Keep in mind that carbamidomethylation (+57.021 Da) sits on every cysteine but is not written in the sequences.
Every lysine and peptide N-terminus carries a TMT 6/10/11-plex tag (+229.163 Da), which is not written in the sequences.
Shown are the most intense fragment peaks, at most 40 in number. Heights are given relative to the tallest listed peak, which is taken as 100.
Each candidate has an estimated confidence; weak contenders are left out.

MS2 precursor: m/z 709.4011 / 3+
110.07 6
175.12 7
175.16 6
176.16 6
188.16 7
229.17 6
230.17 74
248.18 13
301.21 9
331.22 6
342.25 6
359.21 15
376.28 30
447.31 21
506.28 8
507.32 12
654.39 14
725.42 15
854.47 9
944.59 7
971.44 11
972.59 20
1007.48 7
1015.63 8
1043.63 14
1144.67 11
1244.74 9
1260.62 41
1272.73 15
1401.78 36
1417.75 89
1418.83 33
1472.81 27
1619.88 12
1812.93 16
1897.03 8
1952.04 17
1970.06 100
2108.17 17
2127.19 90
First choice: AANKEATQEAFMK
How sure: 99%
Could also be: n/a
Mods: only the fixed ones | Calculated mass: 2125.1810 Da | Precursor mass error: +0.2 ppm | Explained intensity: 37% | Protein's organism: Homo sapiens | Neutral mass: 2125.181 Da | Order not shown by the fragments: A2-E5
Annotated peaks:
376.28	y1
507.32	y2
654.39	y3
725.42	y4
854.47	y5
301.21	b1
972.59	b5
1043.63	b6
1144.67	b7
1272.73	b8
1401.78	b9
1472.81	b10
1619.88	b11
944.59	a5
1015.63	a6
1244.74	a8
230.17	cleaved tag

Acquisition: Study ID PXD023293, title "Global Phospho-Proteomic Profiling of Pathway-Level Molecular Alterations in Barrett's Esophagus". Taxon: Homo sapiens. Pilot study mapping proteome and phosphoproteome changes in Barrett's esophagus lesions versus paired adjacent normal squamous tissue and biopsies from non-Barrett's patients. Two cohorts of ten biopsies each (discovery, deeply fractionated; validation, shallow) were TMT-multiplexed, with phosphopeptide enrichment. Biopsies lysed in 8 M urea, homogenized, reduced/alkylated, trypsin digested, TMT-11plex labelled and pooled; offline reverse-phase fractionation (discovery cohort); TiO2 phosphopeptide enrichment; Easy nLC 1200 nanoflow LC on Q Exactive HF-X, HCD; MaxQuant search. Sample details: material: esophageal biopsy; multiplexed: Barrett's esophagus, paired adjacent normal and non-Barrett's control biopsies. The peptides come from proteins digested with trypsin. Measurements were performed with Q Exactive HF-X as the instrument. Fragment peaks have been charge-reduced to 1+ wherever their charge could be determined.